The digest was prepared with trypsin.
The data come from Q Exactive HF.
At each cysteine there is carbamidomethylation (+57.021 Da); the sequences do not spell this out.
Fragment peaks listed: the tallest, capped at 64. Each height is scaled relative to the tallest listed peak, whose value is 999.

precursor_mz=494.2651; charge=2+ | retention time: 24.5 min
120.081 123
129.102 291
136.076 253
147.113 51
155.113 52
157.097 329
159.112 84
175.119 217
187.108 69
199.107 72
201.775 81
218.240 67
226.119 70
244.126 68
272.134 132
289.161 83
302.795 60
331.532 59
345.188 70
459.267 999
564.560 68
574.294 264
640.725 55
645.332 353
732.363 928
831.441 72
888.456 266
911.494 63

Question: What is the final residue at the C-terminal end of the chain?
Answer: Arginine (R).

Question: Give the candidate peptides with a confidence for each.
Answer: VGVSADGINR
Confidence: almost certain

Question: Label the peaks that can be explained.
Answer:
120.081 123 none
129.102 291 a2
136.076 253 none
147.113 51 none
155.113 52 none
157.097 329 b2
159.112 84 internal VS-CO
175.119 217 y1
187.108 69 internal VS
199.107 72 none
201.775 81 none
218.240 67 none
226.119 70 none
244.126 68 none
272.134 132 y2-NH3
289.161 83 y2
302.795 60 none
331.532 59 none
345.188 70 none
459.267 999 y4
564.560 68 none
574.294 264 y5
640.725 55 none
645.332 353 y6
732.363 928 y7
831.441 72 none
888.456 266 y9
911.494 63 none

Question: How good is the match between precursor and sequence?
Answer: Compared with the calculated m/z (494.2645), the error amounts to +1.2 ppm.

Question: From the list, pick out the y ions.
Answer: y1, y2, y4, y5, y6, y7 and y9.